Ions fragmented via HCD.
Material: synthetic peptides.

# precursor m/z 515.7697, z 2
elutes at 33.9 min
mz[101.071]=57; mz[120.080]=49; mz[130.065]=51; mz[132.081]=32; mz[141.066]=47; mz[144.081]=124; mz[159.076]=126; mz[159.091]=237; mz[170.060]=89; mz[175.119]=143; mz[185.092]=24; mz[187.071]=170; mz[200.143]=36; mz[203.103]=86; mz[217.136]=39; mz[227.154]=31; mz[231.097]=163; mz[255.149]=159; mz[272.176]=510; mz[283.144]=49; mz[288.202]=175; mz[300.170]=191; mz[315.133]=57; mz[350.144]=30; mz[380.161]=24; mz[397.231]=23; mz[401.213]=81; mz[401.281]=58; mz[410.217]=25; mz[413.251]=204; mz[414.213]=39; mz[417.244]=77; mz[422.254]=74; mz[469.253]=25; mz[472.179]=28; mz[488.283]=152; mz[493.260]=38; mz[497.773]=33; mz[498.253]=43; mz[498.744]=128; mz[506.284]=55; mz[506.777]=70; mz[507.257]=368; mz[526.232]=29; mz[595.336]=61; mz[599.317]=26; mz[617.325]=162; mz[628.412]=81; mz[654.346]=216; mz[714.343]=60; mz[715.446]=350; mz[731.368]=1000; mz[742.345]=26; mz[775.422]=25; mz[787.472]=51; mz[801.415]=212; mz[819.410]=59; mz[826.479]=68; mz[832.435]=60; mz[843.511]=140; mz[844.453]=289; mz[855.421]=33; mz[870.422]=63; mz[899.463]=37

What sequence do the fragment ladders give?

The precursor sits at m/z 515.7697 with charge 2+, so the neutral mass is 1029.525 Da.

The y ladder begins at 19.018 (water plus a proton) and is read from the C-terminus:
y1 175.119: +156.101 = R
y2 288.202: +113.083 = L/I
y3 417.244: +129.042 = E
y4 488.283: +71.039 = A
y5 617.325: +129.042 = E
y6 731.368: +114.043 = N
y7 844.453: +113.085 = L/I
Last y -> MH+ (whole peptide): 186.08 = W

b series (read from the N-terminus; start 1.007, a proton):
b2 300.170: +299.163 = perhaps L/I + W (order unknown)
b3 414.213: +114.043 = N

The peptide that matches is WLNEAELR, with a calculated mass of 1029.524 Da. Telling L from I takes more than these masses.

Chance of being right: 0.99
Assignments: 175.119 = y1 +R; 288.202 = y2 +L; 417.244 = y3 +E; 488.283 = y4 +A; 617.325 = y5 +E; 731.368 = y6 +N; 844.453 = y7 +L; 300.170 = b2 +WL; 414.213 = b3 +N; 599.317 = y5-H2O; 714.343 = y6-NH3; 526.232 = b4-NH3; 272.176 = a2; 507.257 = p-NH3++; 159.091 = imm. W